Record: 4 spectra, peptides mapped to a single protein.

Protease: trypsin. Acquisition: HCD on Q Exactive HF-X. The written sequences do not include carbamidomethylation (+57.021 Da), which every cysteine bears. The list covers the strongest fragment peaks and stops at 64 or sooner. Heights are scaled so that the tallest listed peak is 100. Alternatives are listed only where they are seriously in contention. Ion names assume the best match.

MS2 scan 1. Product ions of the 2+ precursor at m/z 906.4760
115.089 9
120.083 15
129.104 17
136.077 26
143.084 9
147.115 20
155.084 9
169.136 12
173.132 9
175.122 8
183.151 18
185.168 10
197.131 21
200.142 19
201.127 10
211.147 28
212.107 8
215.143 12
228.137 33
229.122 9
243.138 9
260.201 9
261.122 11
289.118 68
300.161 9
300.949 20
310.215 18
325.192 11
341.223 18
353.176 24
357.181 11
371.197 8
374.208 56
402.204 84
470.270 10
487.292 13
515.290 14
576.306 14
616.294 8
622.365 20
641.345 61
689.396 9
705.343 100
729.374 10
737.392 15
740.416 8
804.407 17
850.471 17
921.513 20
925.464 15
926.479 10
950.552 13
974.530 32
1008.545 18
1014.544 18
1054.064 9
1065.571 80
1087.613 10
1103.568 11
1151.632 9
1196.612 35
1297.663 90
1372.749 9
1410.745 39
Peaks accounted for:
| m/z | ion |
|---|---|
| 147.115 | y1 |
| 260.201 | y2 |
| 622.365 | y5 |
| 737.392 | y6 |
| 850.471 | y7 |
| 921.513 | y8 |
| 1008.545 | y9 |
| 1065.571 | y10 |
| 1196.612 | y11 |
| 1297.663 | y12 |
| 1410.745 | y13 |
| 289.118 | b3 |
| 402.204 | b4 |
| 515.290 | b5 |
| 804.407 | b8 |
| 129.104 | y1-H2O |
| 729.374 | b7-H2O |
| 261.122 | a3 |
| 374.208 | a4 |
| 487.292 | a5 |
| 197.131 | int(IT-H2O) |
| 200.142 | int(NI-CO) |
| 201.127 | int(LD-CO) |
| 215.143 | int(IT) |
| 228.137 | int(NI) |
| 229.122 | int(LD) |
| 300.161 | int(ALD) |
| 341.223 | int(NII) |
| 120.083 | Imm-F |
First choice: SSNIITMGSALDNTFIK, 99%
Probably mixed in: KMNITYETNGSLNYIGEVIGETAAK [z=3] - y6 576.306, y7 689.396, y10 974.530, y11 1087.613

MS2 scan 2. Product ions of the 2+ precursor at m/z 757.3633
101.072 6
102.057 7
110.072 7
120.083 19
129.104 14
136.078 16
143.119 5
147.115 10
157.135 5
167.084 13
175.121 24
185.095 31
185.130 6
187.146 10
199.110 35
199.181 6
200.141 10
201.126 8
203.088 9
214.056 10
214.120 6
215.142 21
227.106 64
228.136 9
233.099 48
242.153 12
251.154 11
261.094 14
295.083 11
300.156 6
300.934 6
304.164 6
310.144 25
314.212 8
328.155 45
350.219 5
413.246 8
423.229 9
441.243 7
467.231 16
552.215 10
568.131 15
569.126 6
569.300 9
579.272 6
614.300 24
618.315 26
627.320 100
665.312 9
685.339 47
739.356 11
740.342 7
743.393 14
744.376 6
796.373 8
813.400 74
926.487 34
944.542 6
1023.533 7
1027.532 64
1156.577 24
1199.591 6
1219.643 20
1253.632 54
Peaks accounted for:
| m/z | ion |
|---|---|
| 175.121 | y1 |
| 304.164 | y2 |
| 467.231 | y3 |
| 614.300 | y4 |
| 685.339 | y5 |
| 813.400 | y6 |
| 926.487 | y7 |
| 1027.532 | y8 |
| 1156.577 | y9 |
| 1253.632 | y10 |
| 627.320 | y10²⁺ |
| 261.094 | b2 |
| 796.373 | y6-NH3 |
| 618.315 | y10-H2O²⁺ |
| 102.057 | a1 |
| 233.099 | a2 |
| 187.146 | int(TI-CO) |
| 199.110 | int(PE-CO) |
| 215.142 | int(TI) |
| 227.106 | int(PE) |
| 242.153 | int(IQ) |
| 310.144 | int(PET-H2O) |
| 328.155 | int(PET) |
| 441.243 | int(PETI) |
| 569.300 | int(PETIQ) |
| 101.072 | Imm-Q |
| 120.083 | Imm-F |
| 136.078 | Imm-Y |
First choice: EMPETIQAFYER, 99%

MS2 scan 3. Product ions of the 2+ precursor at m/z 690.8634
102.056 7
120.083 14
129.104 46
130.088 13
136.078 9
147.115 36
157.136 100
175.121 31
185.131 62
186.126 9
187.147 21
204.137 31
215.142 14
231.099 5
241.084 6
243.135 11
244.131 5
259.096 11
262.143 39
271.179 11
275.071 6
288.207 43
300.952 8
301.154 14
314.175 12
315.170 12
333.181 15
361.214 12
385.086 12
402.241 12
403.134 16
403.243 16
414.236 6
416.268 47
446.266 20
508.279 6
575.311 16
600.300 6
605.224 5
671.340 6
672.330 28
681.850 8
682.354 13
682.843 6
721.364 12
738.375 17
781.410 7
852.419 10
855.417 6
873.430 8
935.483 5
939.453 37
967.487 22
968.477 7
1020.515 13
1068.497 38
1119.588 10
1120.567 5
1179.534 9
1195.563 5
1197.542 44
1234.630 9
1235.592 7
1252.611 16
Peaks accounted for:
| m/z | ion |
|---|---|
| 147.115 | y1 |
| 262.143 | y2 |
| 361.214 | y3 |
| 508.279 | y4 |
| 781.410 | y7 |
| 967.487 | y9 |
| 1195.563 | y11 |
| 1252.611 | y12 |
| 186.126 | b2 |
| 301.154 | b3 |
| 414.236 | b4 |
| 600.300 | b6 |
| 671.340 | b7 |
| 873.430 | b9 |
| 1020.515 | b10 |
| 1119.588 | b11 |
| 129.104 | y1-H2O |
| 130.088 | y1-NH3 |
| 244.131 | y2-H2O |
| 1235.592 | y12-NH3 |
| 855.417 | b9-H2O |
| 681.850 | prec-H2O²⁺ |
| 682.354 | prec-NH3²⁺ |
| 102.056 | Imm-E |
| 120.083 | Imm-F |
First choice: KGDIGEATTFVDK, 99%
Probably mixed in: ALEESNYELEGK [z=2] - b2 185.131, y2 204.137, b3 314.175, y3 333.181, y4 446.266, y5 575.311, y6 738.375, y7 852.419, y8 939.453, y9 1068.497, y10 1197.542

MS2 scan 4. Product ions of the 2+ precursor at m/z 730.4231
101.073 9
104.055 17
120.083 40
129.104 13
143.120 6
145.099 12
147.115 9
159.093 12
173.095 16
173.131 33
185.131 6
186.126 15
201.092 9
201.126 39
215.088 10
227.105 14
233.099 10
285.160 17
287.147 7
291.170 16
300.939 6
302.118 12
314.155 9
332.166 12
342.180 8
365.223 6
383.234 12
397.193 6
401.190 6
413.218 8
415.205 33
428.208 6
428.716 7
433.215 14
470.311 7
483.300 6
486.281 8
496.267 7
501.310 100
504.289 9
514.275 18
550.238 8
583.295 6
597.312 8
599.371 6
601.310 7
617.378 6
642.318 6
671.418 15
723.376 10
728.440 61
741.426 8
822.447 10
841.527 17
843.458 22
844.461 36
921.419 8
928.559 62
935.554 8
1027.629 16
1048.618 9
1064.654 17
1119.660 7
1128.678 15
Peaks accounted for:
| m/z | ion |
|---|---|
| 147.115 | y1 |
| 291.170 | y3 |
| 501.310 | y5 |
| 671.418 | y7 |
| 728.440 | y8 |
| 841.527 | y9 |
| 928.559 | y10 |
| 1027.629 | y11 |
| 1128.678 | y12 |
| 201.126 | b2 |
| 332.166 | b3 |
| 433.215 | b4 |
| 129.104 | y1-H2O |
| 483.300 | y5-H2O |
| 314.155 | b3-H2O |
| 415.205 | b4-H2O |
| 514.275 | b5-H2O |
| 601.310 | b6-H2O |
| 173.131 | a2 |
| 215.088 | int(MT-H2O) |
| 233.099 | int(MT) |
| 104.055 | Imm-M |
First choice: SLMTVSIGGIPIGSK, 99%
Probably mixed in: NVQALIVFGETAAK [z=2] - b3 342.180, b4 413.218, y7 723.376, y8 822.447, y10 1048.618, y11 1119.660

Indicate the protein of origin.
Cellulose biosynthesis cyclic di-GMP-binding regulatory protein BcsB (RAK27_11115, A0AAW9K010, Carnobacterium maltaromaticum).

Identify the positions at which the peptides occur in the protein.
EMPETIQAFYER (165-176), SLMTVSIGGIPIGSK (377-391), SSNIITMGSALDNTFIK (526-542), KGDIGEATTFVDK (639-651).

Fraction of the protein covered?
Together they cover 57 out of 693 residues (8%).